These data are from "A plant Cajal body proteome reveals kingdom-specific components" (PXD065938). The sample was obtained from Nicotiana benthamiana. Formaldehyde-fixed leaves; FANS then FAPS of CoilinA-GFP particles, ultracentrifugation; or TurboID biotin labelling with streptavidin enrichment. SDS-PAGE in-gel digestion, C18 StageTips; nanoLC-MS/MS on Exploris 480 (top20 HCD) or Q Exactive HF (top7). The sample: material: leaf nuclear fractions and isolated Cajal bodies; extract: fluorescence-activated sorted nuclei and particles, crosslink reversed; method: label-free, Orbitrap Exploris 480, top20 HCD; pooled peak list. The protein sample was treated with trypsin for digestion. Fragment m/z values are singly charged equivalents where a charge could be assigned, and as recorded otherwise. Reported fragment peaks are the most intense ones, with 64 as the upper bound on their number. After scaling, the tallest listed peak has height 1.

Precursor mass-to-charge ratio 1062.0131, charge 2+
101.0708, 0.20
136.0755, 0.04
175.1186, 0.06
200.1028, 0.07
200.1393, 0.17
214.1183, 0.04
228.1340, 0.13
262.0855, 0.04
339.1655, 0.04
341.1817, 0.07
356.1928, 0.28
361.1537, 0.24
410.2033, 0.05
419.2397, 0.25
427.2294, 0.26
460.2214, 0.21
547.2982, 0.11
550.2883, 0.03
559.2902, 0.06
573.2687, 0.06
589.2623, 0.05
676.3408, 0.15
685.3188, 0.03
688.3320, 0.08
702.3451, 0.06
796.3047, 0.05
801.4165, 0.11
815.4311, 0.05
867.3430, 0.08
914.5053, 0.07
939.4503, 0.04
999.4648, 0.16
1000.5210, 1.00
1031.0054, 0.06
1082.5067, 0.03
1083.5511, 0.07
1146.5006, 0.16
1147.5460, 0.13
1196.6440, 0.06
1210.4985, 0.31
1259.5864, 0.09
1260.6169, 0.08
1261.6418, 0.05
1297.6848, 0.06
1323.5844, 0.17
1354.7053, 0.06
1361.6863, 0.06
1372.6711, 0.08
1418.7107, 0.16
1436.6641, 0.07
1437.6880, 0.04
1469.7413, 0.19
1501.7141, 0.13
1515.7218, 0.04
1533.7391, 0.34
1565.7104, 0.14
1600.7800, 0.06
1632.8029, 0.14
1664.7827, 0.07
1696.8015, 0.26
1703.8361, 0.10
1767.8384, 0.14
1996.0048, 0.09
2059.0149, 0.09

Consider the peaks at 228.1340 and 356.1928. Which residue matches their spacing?
gap=128.0588; residue=glutamine (Q); residue mass=128.0586

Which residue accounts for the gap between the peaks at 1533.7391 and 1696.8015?
Observed difference: 163.0624. Matching residue: tyrosine (Y). Residue mass: 163.0633.

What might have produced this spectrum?
- NLQAYN[+0.9840]GTLM[+15.9949]PNIEQPFR - firm, 99%

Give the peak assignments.
175.1186 [y1]; 419.2397 [y3]; 547.2982 [y4]; 676.3408 [y5]; 1000.5210 [y8]; 1147.5460 [y9]; 1361.6863 [y11]; 1418.7107 [y12]; 1533.7391 [y13]; 1696.8015 [y14]; 1767.8384 [y15]; 228.1340 [b2]; 356.1928 [b3]; 427.2294 [b4]; 1083.5511 [y9-CH4SO]; 1196.6440 [y10-CH4SO]; 1297.6848 [y11-CH4SO]; 1354.7053 [y12-CH4SO]; 1469.7413 [y13-CH4SO]; 1515.7218 [y13-H2O]; 1632.8029 [y14-CH4SO]; 1703.8361 [y15-CH4SO]; 939.4503 [y16-H2O++]; 339.1655 [b3-NH3]; 410.2033 [b4-NH3]; 573.2687 [b5-NH3]; 200.1393 [a2]; 200.1028 [int. QA]; 101.0708 [Q immonium]; 136.0755 [Y immonium]

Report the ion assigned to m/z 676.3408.
The ion observed at m/z 676.3408 is y5. It represents the last 5 residues (EQPFR), charge 1+.

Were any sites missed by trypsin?
Zero missed sites.

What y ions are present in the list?
y1, y3, y4, y5, y8, y9, y11, y12, y13, y14 and y15.